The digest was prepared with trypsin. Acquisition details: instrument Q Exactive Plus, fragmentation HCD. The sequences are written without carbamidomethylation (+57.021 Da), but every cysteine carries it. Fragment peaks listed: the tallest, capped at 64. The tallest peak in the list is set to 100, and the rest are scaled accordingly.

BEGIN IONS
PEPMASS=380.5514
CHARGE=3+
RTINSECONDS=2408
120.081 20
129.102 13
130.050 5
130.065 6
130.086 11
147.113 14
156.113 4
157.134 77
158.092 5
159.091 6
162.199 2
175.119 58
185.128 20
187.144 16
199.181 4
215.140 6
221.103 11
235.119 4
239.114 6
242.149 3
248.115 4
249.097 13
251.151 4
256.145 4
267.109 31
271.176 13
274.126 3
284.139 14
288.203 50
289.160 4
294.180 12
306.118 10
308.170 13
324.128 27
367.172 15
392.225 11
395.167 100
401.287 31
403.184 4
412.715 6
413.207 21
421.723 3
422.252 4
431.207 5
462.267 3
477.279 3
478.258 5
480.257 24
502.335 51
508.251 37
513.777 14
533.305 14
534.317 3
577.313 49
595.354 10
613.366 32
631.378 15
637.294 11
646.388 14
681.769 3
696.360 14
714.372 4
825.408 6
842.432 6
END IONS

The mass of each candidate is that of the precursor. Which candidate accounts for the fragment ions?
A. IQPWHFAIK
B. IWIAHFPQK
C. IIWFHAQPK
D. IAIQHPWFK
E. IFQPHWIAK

D. In terms of matched b and y ions, the counts are 3 for A, 2 for B, 2 for C, 11 for D and 2 for E.

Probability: 0.99
Assignments: 120.081 imm. F, 129.102 y1-H2O, 130.086 y1-NH3, 147.113 y1, 157.134 a2, 159.091 imm. W, 185.128 b2, 289.160 y4(2+), 294.180 y2, 413.207 y6-NH3(2+), 421.723 y6(2+), 431.207 internal-PWF, 478.258 y7(2+), 480.257 y3, 513.777 y8(2+), 577.313 y4, 714.372 y5, 825.408 y6-NH3, 842.432 y6